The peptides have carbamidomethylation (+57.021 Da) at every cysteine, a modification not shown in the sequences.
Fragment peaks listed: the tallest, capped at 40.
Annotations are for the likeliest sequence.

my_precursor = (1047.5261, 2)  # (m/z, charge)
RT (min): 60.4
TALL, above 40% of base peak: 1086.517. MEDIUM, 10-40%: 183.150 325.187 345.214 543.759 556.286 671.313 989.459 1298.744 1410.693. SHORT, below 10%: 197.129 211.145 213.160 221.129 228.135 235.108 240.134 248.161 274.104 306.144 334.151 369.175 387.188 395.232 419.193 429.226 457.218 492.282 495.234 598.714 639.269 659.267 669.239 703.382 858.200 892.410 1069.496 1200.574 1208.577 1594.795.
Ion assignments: y8+ (892.410), y9+ +P (989.459), y10+ +P (1086.517), y10++ (543.759), y11+ +N (1200.574), y13+ +PL (1410.693), y15+ +PS (1594.795), b4+ (387.188), y10-NH3+ (1069.496), b3-H2O+ (240.134), b4-H2O+ (369.175), internal-LP-CO (183.150), internal-LP (211.145), internal-LN (228.135), internal-SGE (274.104), internal-PLN (325.187), internal-LPSP (395.232)
Call: LSGELPSPLNPPPGCAFNAR
Probability: 0.90
Next best: none found
Modified residues: only the fixed ones | Molecular formula: C92H144N26O28S | Theoretical neutral mass: 2093.0364 Da | Matched intensity: 61% | Backbone bonds with an ion: 7 of 19 | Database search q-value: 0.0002 | Precursor neutral mass: 2093.038 Da | Residues the ladder does not order: L1-E4, P6-S7, P8-L9, P13-R20

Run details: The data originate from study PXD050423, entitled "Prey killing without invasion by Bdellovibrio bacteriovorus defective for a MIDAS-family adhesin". Digestion was done with trypsin. Which instrument and fragmentation? Q Exactive and HCD.